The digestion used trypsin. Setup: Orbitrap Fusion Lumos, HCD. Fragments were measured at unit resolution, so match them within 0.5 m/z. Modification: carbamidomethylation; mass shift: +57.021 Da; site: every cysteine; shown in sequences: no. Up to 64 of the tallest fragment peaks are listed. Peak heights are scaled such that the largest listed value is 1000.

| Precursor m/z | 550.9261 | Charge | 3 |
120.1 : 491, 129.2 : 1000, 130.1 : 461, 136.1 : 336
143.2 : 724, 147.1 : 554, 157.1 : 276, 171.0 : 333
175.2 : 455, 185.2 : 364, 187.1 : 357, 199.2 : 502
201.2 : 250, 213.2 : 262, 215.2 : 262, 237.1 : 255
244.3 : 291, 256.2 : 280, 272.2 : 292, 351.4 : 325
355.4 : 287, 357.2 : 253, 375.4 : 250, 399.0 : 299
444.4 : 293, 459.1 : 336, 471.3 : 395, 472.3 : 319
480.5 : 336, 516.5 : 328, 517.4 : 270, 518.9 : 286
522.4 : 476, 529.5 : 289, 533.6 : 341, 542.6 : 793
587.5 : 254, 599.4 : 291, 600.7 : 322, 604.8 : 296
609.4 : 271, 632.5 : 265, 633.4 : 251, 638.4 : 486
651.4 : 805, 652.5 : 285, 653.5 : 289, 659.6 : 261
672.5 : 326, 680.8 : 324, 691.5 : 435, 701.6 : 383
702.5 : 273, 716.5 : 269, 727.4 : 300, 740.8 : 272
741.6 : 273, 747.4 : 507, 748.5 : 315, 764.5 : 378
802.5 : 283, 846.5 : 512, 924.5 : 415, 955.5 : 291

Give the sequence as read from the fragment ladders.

The neutral mass of the precursor (m/z 550.9261, 3+) is 1649.756 Da.

For the y series, read from the C-terminus and start from water plus a proton (19.018):
y1 175.2: +156.2 = R
y3 375.4: +200.2 = perhaps A + E, or L/I + S, or T + V (order unknown)
y4 522.4: +147.0 = F
y5 651.4: +129.0 = E
y6 764.5: +113.1 = L/I
y7 924.5: +160.0 = C(+57.02)
From the final y ion to the whole peptide (MH+): 726.3 = a gap (residues unknown)

b series, read from the N-terminus, beginning at a proton (1.007):
b ion 357.2: +356.2 = a gap (residues unknown)
b ion 471.3: +114.1 = N
b ion 599.4: +128.1 = K/Q
b ion 727.4: +128.0 = K/Q

Result: (356.2 Da)N(K/Q)(K/Q)CLEF(200.2 Da)R, incomplete where a mass is shown. Mass does not tell L from I, so L stands for either.

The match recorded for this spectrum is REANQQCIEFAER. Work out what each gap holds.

356.2 Da is REA, whose residues add up to 356.181.
200.2 Da is AE, whose residues add up to 200.080.
Calculated mass 1649.758 Da; observed 1649.756 Da.

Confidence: secure, 99%
Fragment assignments: 129.2 is a1, 651.4 is y5, 120.1 is imm F, 522.4 is y4, 175.2 is y1, 924.5 is y7, 471.3 is b4, 764.5 is y6, 727.4 is b6, 444.4 is b7(2+), 599.4 is b5, 355.4 is b6-H2O(2+), 652.5 is y5 13C, 357.2 is b3, 375.4 is y3